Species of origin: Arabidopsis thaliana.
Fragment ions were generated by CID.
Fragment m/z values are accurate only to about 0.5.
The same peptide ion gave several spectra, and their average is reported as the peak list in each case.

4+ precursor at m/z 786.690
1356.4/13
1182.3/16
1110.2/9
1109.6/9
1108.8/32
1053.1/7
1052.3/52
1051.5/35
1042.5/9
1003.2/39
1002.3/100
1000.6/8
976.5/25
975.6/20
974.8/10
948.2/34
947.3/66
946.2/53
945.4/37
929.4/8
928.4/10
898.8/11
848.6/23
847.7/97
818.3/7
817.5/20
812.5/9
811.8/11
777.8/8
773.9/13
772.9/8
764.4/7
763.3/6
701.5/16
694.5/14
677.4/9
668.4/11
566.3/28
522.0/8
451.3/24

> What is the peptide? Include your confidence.
(itraq8)-LLEPQDC(cam)VAHILPVIVNFSQDK(itraq8), 99%

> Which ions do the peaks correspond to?
m/z 451.3: y1
m/z 522.0: y6²⁺
m/z 566.3: y2
m/z 677.4: y9²⁺ or y3-NH3
m/z 694.5: y3
m/z 763.3: y4-H2O
m/z 764.4: y4-NH3
m/z 847.7: b12²⁺
m/z 928.4: y5
m/z 945.4: b14²⁺
m/z 1000.6: b6
m/z 1002.3: b15²⁺
m/z 1042.5: y6
m/z 1051.5: b16²⁺
m/z 1108.8: b17²⁺
m/z 1182.3: b18²⁺